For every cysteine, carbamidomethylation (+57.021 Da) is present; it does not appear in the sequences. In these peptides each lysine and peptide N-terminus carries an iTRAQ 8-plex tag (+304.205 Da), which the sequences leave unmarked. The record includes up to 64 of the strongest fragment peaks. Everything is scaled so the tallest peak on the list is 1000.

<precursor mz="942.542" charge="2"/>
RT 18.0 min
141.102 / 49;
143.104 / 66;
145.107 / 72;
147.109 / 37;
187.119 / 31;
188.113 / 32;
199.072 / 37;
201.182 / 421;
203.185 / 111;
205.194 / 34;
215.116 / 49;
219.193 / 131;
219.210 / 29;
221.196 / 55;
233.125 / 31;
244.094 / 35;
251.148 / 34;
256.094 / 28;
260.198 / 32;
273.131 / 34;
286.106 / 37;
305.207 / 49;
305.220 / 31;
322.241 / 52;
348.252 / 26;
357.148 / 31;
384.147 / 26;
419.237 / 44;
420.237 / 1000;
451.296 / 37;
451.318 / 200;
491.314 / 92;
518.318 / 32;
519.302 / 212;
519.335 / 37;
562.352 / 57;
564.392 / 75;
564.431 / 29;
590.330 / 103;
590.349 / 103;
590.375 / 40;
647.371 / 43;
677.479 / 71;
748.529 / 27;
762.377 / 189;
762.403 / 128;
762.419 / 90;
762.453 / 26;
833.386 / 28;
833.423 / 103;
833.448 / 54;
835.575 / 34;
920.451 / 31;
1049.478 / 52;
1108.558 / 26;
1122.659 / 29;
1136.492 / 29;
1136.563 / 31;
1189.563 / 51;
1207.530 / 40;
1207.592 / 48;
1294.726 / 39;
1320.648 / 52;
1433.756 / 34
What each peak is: 451.318 [y1] | 564.392 [y2] | 677.479 [y3] | 748.529 [y4] | 1122.659 [y8] | 1294.726 [y10] | 420.237 [b1] | 519.302 [b2] | 590.349 [b3] | 647.371 [b4] | 762.403 [b5] | 833.423 [b6] | 920.451 [b7] | 1207.592 [b10] | 1320.648 [b11] | 1433.756 [b12] | 1189.563 [b10-H2O] | 491.314 [a2] | 562.352 [a3] | 244.094 [int. AGD]
Suggested sequence: DVAGDASESALLK
Match probability: 0.99
Elemental formula: C67[13C]14H138N20[15N]2O28 | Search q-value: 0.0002 | Protein match: Sodium/potassium-transporting ATPase subunit alpha-3 (Atp1a3, P06687) | Position in protein: 436-448 | Organism: Rattus norvegicus | Observed mass: 1883.069 Da | Order taken from the database: E8-S9

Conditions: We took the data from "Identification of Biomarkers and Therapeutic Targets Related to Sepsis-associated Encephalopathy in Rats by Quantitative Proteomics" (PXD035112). The specimen is from Rattus norvegicus. Conditions of this sample: strain: Sprague-Dawley; material: whole brain tissue; time: 24 h after surgery; mixed groups: cecal ligation and puncture sepsis and sham surgery. The protease here was trypsin. Instrument | TripleTOF 5600.